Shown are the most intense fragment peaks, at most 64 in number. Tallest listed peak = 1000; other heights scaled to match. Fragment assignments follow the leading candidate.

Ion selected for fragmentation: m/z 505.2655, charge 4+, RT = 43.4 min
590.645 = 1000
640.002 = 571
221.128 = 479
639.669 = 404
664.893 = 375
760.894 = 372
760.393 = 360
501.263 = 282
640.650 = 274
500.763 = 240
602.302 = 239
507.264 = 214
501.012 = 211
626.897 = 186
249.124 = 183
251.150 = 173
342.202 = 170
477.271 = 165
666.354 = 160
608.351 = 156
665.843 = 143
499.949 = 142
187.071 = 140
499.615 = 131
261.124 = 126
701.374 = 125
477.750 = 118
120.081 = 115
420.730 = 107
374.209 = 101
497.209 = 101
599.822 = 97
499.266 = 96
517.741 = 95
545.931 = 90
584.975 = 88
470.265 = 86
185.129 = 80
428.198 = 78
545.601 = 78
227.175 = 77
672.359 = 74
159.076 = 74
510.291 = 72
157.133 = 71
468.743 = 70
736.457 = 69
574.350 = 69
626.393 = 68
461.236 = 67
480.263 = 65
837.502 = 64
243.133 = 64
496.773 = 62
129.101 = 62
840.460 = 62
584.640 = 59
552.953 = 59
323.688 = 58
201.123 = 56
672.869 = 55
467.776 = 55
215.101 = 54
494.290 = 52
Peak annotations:
120.081,imm(F)
129.101,y1-H2O
221.128,a2
249.124,b2
428.198,b11^3
477.271,internal ISIY
499.266,b4
500.763,precursor-H2O^4
501.012,precursor-NH3^4
501.263,precursor-NH3^4 iso1
507.264,y13^3
510.291,y4
517.741,b9^2
552.953,y14^3
590.645,y15^3
639.669,y16^3
640.002,y16^3 iso1
736.457,y6
760.393,y13^2
760.894,y13^2 iso1
837.502,y7
Match: TFLHPEGDHFTLISIYK (near certain, 98%)
Mods: none
Calculated monoisotopic mass: 2017.0309 Da
Error: +1.0 ppm
Residues the ladder does not order: P5-H9, S14-K17

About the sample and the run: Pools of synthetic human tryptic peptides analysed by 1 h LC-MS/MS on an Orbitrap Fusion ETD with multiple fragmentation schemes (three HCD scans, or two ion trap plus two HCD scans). Conditions of this sample: run type: standard. Spectra were acquired by HCD fragmentation. The sample consists of synthetic peptides.